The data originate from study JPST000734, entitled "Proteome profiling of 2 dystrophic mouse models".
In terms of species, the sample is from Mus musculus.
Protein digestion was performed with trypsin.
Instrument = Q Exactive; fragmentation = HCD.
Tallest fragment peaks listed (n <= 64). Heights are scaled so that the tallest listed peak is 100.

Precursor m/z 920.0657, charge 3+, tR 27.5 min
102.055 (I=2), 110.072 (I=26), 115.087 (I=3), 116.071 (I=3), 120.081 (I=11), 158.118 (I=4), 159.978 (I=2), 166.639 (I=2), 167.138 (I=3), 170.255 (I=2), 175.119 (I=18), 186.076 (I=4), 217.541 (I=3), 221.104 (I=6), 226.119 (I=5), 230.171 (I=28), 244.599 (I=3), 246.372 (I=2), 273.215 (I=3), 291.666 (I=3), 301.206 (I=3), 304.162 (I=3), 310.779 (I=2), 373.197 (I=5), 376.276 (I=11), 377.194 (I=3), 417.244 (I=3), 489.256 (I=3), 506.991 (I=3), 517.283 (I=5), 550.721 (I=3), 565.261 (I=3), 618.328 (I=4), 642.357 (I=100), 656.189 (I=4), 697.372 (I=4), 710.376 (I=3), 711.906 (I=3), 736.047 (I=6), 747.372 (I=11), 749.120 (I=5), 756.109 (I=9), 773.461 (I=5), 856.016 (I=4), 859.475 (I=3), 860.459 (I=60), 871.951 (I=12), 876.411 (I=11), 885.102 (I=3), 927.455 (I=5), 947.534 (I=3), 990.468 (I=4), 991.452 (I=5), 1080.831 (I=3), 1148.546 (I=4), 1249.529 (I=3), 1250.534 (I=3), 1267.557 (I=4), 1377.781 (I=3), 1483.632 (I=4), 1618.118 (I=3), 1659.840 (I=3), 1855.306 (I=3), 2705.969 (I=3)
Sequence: [+229.1629]-ASETEENGSDSFM[+15.9949]HSM[+15.9949]DPQLER (near certain)
Formula: C108[13C]4H173N30[15N]O46S2 | Mass error: +2.0 ppm | Backbone bonds with an ion: 13 of 21 | From protein: Dynamin-1 (Dnm1, P39053) | Location: 636-657 | Protein's organism: Mus musculus | Neutral mass: 2757.175 Da
Explained peaks: 102.055 -> immonium E, 110.072 -> immonium H, 120.081 -> immonium F, 175.119 -> y1+, 226.119 -> PQ internal, 230.171 -> cleaved tag, 273.215 -> a1+, 301.206 -> b1+, 304.162 -> y2+, 417.244 -> y3+, 517.283 -> b3+, 618.328 -> b4+, 642.357 -> y5+, 747.372 -> b5+, 876.411 -> b6+, 927.455 -> y8-CH4SO+, 990.468 -> b7+, 991.452 -> y8+, 1249.529 -> b10+, 1250.534 -> b10+ iso1, 1483.632 -> b12+